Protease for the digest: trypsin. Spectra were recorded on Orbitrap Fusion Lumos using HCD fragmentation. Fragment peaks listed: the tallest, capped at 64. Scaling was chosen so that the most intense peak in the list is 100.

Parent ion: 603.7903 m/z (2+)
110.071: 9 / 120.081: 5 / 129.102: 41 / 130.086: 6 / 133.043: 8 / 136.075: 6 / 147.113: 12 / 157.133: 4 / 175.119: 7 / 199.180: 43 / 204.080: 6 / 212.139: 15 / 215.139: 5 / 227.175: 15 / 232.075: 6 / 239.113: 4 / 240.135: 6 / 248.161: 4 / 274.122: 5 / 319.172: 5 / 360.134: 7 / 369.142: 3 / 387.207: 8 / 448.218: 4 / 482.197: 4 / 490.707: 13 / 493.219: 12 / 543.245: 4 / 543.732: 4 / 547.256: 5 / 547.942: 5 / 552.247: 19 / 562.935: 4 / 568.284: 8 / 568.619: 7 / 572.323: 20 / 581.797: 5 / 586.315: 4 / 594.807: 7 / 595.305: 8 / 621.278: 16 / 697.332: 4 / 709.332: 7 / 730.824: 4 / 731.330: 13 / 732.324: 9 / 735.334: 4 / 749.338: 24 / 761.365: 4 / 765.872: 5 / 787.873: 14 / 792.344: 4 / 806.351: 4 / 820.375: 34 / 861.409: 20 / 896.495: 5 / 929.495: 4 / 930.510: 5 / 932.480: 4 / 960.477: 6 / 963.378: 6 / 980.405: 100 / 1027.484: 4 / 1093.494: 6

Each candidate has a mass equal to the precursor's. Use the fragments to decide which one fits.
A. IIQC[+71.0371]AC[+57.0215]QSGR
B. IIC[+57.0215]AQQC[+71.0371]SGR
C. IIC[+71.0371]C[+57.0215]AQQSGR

Select B (IIC[+57.0215]AQQC[+71.0371]SGR).

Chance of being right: 90%
Matched peaks: 133.043: imm(C(cam)), 175.119: y1, 199.180: a2, 204.080: int(C[+57.0215]A-CO), 227.175: b2, 232.075: int(C[+57.0215]A), 274.122: int(IC[+57.0215]), 319.172: y3, 360.134: int(C[+57.0215]AQ), 387.207: b3, 482.197: y8-NH3++, 490.707: y8++, 493.219: y4, 547.256: y9++, 568.284: b5-H2O, 621.278: y5, 697.332: b6-NH3, 731.330: y6-H2O, 749.338: y6, 820.375: y7, 963.378: y8-NH3, 980.405: y8, 1093.494: y9